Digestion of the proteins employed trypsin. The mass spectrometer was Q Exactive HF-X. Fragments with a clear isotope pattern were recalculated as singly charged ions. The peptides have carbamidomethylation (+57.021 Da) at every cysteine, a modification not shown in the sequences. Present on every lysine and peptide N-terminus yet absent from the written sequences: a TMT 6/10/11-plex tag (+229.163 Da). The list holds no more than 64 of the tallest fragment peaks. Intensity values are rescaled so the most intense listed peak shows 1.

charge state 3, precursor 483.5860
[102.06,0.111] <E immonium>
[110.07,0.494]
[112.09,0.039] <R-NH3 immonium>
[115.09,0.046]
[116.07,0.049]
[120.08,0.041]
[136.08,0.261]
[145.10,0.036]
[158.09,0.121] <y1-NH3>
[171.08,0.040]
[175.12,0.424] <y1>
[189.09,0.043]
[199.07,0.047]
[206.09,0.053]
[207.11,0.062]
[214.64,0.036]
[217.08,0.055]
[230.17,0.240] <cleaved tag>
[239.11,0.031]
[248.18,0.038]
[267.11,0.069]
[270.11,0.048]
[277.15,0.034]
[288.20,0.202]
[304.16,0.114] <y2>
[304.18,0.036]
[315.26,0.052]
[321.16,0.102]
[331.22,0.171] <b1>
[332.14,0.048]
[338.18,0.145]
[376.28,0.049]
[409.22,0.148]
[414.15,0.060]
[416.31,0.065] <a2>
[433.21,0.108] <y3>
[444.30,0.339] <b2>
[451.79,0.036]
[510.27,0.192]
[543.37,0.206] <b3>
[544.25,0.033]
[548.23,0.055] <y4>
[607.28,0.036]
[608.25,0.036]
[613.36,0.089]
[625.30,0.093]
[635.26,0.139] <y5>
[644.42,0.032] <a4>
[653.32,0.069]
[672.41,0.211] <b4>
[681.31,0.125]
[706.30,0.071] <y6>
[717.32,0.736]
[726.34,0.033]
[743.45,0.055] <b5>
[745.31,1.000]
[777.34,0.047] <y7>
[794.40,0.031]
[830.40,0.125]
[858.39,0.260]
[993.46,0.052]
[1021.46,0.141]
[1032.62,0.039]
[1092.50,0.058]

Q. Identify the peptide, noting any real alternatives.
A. TIVEAASDEER - high, 99%

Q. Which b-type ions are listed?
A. b1, b2, b3, b4 and b5.

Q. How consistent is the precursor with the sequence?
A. Error in ppm: +0.3 (calculated m/z 483.5859).

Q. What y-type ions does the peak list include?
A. y1, y2, y3, y4, y5, y6 and y7.